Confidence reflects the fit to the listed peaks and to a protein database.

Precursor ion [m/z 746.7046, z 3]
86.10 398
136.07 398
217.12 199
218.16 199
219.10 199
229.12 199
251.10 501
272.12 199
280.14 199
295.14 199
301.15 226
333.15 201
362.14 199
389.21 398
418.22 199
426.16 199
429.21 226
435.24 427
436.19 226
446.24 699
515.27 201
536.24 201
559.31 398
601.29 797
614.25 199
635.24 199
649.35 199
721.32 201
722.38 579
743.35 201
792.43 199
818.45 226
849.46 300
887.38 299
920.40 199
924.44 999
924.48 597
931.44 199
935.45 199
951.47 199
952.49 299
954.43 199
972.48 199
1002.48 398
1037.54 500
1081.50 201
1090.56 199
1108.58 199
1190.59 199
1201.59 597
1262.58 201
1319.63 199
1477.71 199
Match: VIGTATSEN[Deamidated]GAQAISDYLGANGK (confidence 70%)
What each peak is:
| m/z | ion |
|---|---|
| 86.10 | L/I immonium |
| 301.15 | y3-NH3 |
| 429.21 | y5-NH3 |
| 446.24 | y5 |
| 559.31 | y6 |
| 722.38 | y7 |
| 924.44 | y9 |
| 931.44 | b10 |
| 1002.48 | b11 |
| 1037.54 | y10 |
| 1090.56 | y11-H2O |
| 1108.58 | y11 |
| 1201.59 | b13 |

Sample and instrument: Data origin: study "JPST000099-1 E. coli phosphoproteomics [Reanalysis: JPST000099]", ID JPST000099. The sample was sourced from Escherichia coli. Experimental condition: extract: phosphopeptide enrichment. Protein cleavage by trypsin. Acquisition instrument: TripleTOF 5600.